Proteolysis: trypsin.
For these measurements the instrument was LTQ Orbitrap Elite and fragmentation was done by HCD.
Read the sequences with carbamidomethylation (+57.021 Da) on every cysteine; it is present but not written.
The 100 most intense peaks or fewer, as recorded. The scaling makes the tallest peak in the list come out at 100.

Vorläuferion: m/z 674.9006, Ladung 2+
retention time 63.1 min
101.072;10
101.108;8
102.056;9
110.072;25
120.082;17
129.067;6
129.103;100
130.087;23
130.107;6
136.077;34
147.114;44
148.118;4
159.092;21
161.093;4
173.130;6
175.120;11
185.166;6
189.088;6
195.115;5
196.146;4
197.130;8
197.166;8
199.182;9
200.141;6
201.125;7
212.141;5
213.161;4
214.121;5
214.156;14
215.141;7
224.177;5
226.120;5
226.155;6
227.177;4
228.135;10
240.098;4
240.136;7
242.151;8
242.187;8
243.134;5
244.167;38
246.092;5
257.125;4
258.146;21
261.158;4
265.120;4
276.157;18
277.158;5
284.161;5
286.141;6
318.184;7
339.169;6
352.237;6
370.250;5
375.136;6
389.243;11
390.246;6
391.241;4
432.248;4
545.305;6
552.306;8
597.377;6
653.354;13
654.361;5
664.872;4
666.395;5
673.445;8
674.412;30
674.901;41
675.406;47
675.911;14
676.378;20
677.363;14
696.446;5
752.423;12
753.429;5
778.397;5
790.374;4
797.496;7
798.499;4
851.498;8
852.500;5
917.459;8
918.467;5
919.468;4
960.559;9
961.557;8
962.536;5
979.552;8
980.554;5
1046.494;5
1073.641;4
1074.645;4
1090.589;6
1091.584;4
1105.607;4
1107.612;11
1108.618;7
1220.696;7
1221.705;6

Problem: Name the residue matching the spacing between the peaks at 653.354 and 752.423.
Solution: Gap: 99.069 | Match: valine (V) | Residue mass: 99.068

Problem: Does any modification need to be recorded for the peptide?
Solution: No reportable modification.

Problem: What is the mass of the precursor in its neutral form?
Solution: By the relation M = (m/z − 1.00728) × 2, M is 1347.787 Da.

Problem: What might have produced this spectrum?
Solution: KLQQVVTYLEK 99%

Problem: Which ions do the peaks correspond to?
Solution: 147.114 [y1] | 276.157 [y2] | 389.243 [y3] | 552.306 [y4] | 653.354 [y5] | 752.423 [y6] | 851.498 [y7] | 979.552 [y8] | 1107.612 [y9] | 1220.696 [y10] | 242.187 [b2] | 370.250 [b3] | 597.377 [b5] | 696.446 [b6] | 797.496 [b7] | 960.559 [b8] | 1073.641 [b9] | 129.103 [y1-H2O] | 130.087 [y1-NH3] | 258.146 [y2-H2O] | 1090.589 [y9-NH3] | 545.305 [y9-H2O(2+)] | 224.177 [b2-H2O] | 352.237 [b3-H2O] | 101.108 [a1] | 674.901 [precursor(2+)] | 101.072 [immonium Q] | 102.056 [immonium E] | 136.077 [immonium Y] | 130.107 [y1-H2O 13C] | 148.118 [y1 13C] | 277.158 [y2 13C] | 390.246 [y3 13C] | 654.361 [y5 13C] | 675.406 [precursor(2+) 13C] | 675.911 [precursor(2+) 13C2] | 753.429 [y6 13C] | 798.499 [b7 13C] | 852.500 [y7 13C] | 961.557 [b8 13C] | 980.554 [y8 13C] | 1074.645 [b9 13C] | 1091.584 [y9-NH3 13C] | 1108.618 [y9 13C] | 1221.705 [y10 13C]